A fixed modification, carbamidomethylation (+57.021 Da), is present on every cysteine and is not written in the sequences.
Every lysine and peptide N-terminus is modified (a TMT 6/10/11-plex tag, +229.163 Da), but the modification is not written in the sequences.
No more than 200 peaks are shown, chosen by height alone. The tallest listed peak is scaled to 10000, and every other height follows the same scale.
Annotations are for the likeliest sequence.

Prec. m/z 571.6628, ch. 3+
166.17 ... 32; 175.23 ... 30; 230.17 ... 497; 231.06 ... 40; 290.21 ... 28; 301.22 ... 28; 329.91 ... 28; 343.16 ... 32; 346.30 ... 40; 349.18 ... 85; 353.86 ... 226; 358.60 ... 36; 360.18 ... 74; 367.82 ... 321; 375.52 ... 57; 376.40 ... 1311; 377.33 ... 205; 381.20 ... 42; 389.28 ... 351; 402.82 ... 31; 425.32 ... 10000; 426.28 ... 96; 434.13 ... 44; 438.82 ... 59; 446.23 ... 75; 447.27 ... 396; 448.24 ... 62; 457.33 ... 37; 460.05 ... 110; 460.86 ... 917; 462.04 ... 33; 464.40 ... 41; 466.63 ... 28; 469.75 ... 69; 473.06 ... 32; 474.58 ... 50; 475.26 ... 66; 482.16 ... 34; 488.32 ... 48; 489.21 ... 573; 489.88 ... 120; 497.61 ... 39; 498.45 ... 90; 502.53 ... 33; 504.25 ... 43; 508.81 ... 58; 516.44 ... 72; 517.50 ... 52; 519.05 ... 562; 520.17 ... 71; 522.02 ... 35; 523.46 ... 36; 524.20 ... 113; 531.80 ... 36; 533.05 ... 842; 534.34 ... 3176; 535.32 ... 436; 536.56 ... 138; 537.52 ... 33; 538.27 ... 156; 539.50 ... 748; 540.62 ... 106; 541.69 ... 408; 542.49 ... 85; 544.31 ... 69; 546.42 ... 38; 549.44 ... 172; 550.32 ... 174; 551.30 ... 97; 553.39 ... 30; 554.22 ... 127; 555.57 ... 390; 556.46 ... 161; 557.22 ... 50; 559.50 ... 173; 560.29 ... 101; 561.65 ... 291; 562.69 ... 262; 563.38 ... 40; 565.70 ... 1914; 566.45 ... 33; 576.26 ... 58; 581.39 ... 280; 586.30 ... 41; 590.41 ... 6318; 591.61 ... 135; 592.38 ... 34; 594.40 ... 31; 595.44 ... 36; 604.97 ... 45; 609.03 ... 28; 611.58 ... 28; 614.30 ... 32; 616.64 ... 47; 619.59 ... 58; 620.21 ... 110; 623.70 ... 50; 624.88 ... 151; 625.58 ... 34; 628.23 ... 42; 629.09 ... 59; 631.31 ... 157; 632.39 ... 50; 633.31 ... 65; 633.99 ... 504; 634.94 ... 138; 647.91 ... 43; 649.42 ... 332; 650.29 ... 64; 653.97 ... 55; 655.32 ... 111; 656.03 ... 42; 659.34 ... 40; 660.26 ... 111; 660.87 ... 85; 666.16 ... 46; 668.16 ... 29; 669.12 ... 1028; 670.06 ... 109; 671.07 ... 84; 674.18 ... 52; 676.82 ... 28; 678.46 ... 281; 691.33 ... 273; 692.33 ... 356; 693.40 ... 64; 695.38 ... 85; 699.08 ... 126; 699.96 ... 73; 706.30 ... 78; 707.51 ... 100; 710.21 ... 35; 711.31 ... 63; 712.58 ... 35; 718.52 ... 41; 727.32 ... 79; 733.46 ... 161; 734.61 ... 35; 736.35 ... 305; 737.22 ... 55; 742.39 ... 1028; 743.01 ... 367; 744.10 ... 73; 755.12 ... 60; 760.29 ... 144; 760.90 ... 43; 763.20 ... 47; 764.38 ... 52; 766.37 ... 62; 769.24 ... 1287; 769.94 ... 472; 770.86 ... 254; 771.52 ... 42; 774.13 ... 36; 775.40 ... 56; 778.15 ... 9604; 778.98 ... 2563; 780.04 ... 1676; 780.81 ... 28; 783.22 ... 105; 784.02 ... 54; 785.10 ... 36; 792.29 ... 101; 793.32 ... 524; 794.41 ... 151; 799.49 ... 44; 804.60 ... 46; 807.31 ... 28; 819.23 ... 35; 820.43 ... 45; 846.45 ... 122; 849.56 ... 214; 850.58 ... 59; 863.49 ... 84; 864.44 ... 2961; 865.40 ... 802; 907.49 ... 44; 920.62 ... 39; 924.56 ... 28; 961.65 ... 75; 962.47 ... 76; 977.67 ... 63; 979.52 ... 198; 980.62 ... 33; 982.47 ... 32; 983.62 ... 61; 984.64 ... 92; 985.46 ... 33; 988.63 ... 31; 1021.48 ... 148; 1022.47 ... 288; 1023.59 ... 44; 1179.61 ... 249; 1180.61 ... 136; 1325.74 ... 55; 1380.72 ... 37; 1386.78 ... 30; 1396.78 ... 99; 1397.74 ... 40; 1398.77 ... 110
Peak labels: 376.40: y1; 447.27: y2; 534.34: y3; 649.42: y4; 736.35: y5; 793.32: y6; 864.44: y7; 669.12: y9²⁺; 367.82: b2²⁺; 849.56: b3; 425.32: b3²⁺; 460.86: b4²⁺; 489.21: b5²⁺; 533.05: b6²⁺; 1179.61: b7; 590.41: b7²⁺; 633.99: b8²⁺; 581.39: b7-H2O²⁺; 565.70: p-H2O³⁺; 448.24: y2 iso1; 535.32: y3 iso1; 650.29: y4 iso1; 737.22: y5 iso1; 794.41: y6 iso1; 850.58: b3 iso1; 865.40: y7 iso1; 1180.61: b7 iso1
Proposed peptides: {"FKDAGSDSAK": "99%"}
Mods: only the fixed ones
Theoretical neutral mass: 1711.9713 Da
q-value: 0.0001
Protein: Protein disulfide-isomerase (P4hb, P04785)
Protein positions: 163-172
Organism: Rattus norvegicus
Measured neutral mass: 1711.967 Da
Cleavage: one end was not made by the enzyme

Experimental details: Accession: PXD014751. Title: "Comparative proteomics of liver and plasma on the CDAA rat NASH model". The sample under study is from Rattus norvegicus. Experimental condition: strain: Han Wistar (RjHan:WI); time: 12 weeks on diet; diet: CDAA and CSAA animals mixed in one TMT plex. Peptides were produced with trypsin as the protease. Fragment spectra were generated by CID and measured on Orbitrap Fusion Lumos. Fragments were measured at unit resolution, so match them within 0.5 m/z.